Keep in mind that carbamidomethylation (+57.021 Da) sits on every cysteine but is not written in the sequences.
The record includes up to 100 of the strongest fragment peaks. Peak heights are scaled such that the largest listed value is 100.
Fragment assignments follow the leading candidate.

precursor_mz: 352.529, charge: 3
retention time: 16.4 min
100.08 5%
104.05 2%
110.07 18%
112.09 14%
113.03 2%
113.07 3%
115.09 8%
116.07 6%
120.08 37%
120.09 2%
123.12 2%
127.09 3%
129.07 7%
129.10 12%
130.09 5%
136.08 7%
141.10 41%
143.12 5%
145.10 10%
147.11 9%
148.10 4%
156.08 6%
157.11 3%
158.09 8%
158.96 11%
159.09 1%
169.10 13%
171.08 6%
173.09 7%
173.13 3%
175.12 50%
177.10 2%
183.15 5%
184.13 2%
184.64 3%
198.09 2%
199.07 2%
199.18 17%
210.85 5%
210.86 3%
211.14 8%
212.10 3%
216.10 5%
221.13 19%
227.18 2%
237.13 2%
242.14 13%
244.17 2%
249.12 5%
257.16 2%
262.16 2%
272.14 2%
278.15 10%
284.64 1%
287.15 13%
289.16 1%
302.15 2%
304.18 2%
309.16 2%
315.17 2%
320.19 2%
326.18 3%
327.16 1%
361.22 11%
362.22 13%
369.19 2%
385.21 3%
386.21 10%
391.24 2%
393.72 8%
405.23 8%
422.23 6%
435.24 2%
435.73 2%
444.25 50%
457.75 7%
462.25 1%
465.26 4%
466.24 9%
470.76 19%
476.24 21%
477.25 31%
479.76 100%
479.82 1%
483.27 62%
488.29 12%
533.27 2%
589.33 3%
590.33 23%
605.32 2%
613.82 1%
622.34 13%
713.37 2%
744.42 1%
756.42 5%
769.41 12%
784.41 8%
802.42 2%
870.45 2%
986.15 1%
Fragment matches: 175.12 -> y1 +R | 289.16 -> y2 +N | 386.21 -> y3 +P | 483.27 -> y4 +P | 242.14 -> y4++ | 320.19 -> y5++ +R | 393.72 -> y6++ +F | 444.25 -> y7++ +T | 479.76 -> y8++ +A | 169.10 -> b2 +PA | 157.11 -> y1-H2O | 158.09 -> y1-NH3 | 272.14 -> y2-NH3 | 369.19 -> y3-NH3 | 465.26 -> y4-H2O | 466.24 -> y4-NH3 | 622.34 -> y5-NH3 | 769.41 -> y6-NH3 | 385.21 -> y6-NH3++ | 870.45 -> y7-NH3 | 435.24 -> y7-H2O++ | 435.73 -> y7-NH3++ | 470.76 -> y8-H2O++ | 278.15 -> b5-H2O++ | 141.10 -> a2 | 145.10 -> internal AT-CO | 173.09 -> internal AT | 212.10 -> internal PN | 221.13 -> internal TF-CO | 249.12 -> internal TF | 304.18 -> internal FR | 309.16 -> internal PPN | 405.23 -> internal TFR | 112.09 -> imm R-NH3 | 120.08 -> imm F
Proposed peptides:
  PATFRPPNR (prob. 99%)
Mods: none; Monoisotopic mass: 1054.5672 Da; Cleavages seen: 8 of 8; Species: Homo sapiens; Measured neutral mass: 1054.565 Da; Residues whose order the peaks leave open: none

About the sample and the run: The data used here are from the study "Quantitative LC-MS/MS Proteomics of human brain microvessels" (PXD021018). Sample organism: Homo sapiens. Conditions of this sample: material: brain microvessels; extract: tryptic peptides (FASP). Digestion was done with trypsin. Instrument: Q Exactive HF, HCD.